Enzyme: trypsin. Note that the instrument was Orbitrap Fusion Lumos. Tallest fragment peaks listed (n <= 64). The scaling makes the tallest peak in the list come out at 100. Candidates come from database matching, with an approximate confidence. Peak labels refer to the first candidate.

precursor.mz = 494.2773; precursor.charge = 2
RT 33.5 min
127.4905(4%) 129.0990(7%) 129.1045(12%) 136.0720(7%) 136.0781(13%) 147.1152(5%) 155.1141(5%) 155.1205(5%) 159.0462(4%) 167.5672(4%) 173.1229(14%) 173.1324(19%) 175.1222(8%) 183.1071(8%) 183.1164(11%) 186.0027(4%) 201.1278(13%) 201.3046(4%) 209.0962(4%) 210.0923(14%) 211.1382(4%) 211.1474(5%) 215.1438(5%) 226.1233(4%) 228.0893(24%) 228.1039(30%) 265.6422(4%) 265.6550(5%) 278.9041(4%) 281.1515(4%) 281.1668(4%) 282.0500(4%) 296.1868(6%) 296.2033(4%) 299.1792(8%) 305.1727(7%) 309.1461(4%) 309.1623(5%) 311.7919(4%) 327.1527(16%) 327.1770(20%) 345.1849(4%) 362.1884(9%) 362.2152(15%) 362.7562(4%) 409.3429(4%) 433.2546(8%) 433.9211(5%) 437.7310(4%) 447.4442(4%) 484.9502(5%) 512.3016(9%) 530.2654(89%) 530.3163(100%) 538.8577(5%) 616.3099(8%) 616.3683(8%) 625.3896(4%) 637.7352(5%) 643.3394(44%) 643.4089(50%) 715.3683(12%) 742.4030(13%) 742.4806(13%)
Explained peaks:
y1 147.1152
y3 305.1727
y4 362.2152
y5 433.2546
y6 530.3163
y6(2+) 265.6550
y7 643.4089
y8 742.4806
b4 345.1849
y1-H2O 129.1045
y6-H2O 512.3016
y7-H2O 625.3896
b3-H2O 228.1039
b4-H2O 327.1770
Call: GSTVLPAGTGK
Probability: 90%
Modifications: none; Formula: C42H74N12O15; Monoisotopic mass: 986.5397 Da; Precursor error: +0.4 ppm; Cleavages seen: 7 of 10